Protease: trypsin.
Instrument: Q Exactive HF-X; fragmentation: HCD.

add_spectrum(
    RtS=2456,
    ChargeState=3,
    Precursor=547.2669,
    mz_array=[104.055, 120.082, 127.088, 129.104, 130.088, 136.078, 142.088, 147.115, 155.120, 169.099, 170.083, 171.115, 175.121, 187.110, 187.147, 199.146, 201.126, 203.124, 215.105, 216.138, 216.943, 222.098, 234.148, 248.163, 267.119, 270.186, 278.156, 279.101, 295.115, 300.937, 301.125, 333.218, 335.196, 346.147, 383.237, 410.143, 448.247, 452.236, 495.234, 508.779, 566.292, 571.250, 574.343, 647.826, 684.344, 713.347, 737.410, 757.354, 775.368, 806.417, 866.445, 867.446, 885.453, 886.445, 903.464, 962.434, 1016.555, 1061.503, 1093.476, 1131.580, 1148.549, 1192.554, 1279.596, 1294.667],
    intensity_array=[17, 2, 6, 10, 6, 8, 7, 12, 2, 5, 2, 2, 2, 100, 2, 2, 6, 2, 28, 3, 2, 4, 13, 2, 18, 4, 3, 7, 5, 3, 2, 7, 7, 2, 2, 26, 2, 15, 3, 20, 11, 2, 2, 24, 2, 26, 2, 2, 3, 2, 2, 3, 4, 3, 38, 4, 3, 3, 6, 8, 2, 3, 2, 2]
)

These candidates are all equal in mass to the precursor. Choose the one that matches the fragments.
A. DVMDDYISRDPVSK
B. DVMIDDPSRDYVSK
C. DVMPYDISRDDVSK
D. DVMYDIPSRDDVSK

Candidate D.

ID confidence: 99%
Explained peaks: 104.055 is immonium M | 129.104 is y1-H2O | 130.088 is y1-NH3 | 136.078 is immonium Y | 147.115 is y1 | 187.110 is a2 | 215.105 is b2 | 216.138 is y2-H2O | 234.148 is y2 | 267.119 is internal MY-CO | 279.101 is internal YD | 295.115 is internal MY | 333.218 is y3 | 346.147 is b3 | 410.143 is internal MYD | 448.247 is y4 | 452.236 is y8++ | 508.779 is y9++ | 566.292 is y10++ | 571.250 is internal PSRDD | 647.826 is y11++ | 713.347 is y12++ | 806.417 is y7 | 885.453 is y8-H2O | 886.445 is y8-NH3 | 903.464 is y8 | 1016.555 is y9 | 1131.580 is y10 | 1192.554 is b10